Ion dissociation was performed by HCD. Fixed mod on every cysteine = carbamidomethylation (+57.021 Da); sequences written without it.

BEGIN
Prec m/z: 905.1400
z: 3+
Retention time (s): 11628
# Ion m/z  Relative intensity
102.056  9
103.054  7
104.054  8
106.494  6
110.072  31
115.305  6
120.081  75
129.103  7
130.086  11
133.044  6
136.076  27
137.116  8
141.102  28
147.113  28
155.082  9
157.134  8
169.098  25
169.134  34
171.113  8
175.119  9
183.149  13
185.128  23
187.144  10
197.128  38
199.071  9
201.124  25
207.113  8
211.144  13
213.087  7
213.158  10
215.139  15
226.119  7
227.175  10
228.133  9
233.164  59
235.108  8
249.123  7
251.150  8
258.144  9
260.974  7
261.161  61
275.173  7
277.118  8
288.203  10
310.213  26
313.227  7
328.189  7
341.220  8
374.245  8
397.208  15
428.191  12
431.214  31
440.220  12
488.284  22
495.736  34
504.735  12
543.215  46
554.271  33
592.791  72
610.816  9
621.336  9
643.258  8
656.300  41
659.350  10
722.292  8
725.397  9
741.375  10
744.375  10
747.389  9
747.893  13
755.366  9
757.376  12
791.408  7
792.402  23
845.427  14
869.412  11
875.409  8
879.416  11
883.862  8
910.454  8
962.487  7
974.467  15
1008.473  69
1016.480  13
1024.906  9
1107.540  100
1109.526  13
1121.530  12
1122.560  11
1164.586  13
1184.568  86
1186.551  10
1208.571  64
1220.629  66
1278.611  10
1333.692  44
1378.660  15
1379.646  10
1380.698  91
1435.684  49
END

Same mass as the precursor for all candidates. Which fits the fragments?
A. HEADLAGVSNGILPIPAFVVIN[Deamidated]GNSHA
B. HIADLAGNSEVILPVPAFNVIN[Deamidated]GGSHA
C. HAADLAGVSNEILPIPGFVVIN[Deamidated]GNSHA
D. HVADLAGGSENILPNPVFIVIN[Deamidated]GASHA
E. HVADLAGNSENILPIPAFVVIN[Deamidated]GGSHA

Answer: B
In terms of matched b and y ions, the counts are 2 for A, 20 for B, 1 for C, 1 for D and 4 for E.

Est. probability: 0.99
Identified fragments: 428.19 [y5], 543.22 [y6], 656.30 [y7], 755.37 [y8], 869.41 [y9], 1016.48 [y10], 1184.57 [y12], 592.79 [y12^2], 1380.70 [y14], 747.39 [y15^2], 251.15 [b2], 621.34 [b6], 792.40 [b8], 440.22 [b9^2], 1008.47 [b10], 504.74 [b10^2], 1107.54 [b11], 554.27 [b11^2], 1220.63 [b12], 610.82 [b12^2], 431.21 [b9-H2O^2], 495.74 [b10-H2O^2], 141.10 [int. PA-CO], 157.13 [int. IA-CO], 169.10 [int. PA], 169.13 [int. PV-CO], 183.15 [int. LP-CO], 185.13 [int. IA], 197.13 [int. PV], 211.14 [int. LP], 213.16 [int. VI], 227.18 [int. IL], 310.21 [int. LPV], 328.19 [int. VIN[Deamidated]], 102.06 [immonium E], 110.07 [immonium H], 120.08 [immonium F], 747.89 [y15^2 isotope]